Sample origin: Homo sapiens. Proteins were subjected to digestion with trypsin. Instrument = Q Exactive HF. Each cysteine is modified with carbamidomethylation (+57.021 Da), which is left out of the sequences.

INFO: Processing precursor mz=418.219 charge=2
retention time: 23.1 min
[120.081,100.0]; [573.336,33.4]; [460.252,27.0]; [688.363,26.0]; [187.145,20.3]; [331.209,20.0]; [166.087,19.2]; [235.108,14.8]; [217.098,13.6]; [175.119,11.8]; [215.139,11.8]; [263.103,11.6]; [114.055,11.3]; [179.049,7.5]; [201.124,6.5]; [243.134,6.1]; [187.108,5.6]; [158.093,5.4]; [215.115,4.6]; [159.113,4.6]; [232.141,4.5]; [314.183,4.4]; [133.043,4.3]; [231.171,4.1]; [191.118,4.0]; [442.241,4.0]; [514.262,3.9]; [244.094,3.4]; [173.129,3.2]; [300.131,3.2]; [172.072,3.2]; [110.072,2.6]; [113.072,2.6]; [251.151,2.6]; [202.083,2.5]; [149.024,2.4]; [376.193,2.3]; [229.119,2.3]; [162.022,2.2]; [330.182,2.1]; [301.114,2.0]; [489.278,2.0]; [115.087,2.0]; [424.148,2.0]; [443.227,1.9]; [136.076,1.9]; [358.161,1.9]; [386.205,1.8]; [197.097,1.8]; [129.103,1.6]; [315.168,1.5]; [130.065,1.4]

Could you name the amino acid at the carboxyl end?
The residue is arginine (R).

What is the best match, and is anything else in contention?
FDIEVGR
Reliability: 99%

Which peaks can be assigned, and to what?
* 120.081 = Imm-F
* 158.093 = y1-NH3+
* 175.119 = y1+
* 201.124 = internal DI-CO
* 215.115 = y2-NH3+
* 215.139 = internal IE-CO
* 229.119 = internal DI
* 232.141 = y2+
* 235.108 = a2+
* 243.134 = internal IE
* 263.103 = b2+
* 314.183 = y3-NH3+
* 331.209 = y3+
* 358.161 = internal DIE
* 442.241 = y4-H2O+
* 443.227 = y4-NH3+
* 460.252 = y4+
* 573.336 = y5+
* 688.363 = y6+

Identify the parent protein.
Cystatin-SA (CST2, P09228), residues 85 to 91.

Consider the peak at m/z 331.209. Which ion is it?
The peak at m/z 331.209 belongs to y3+, i.e. the last 3 residues (VGR), charge 1+.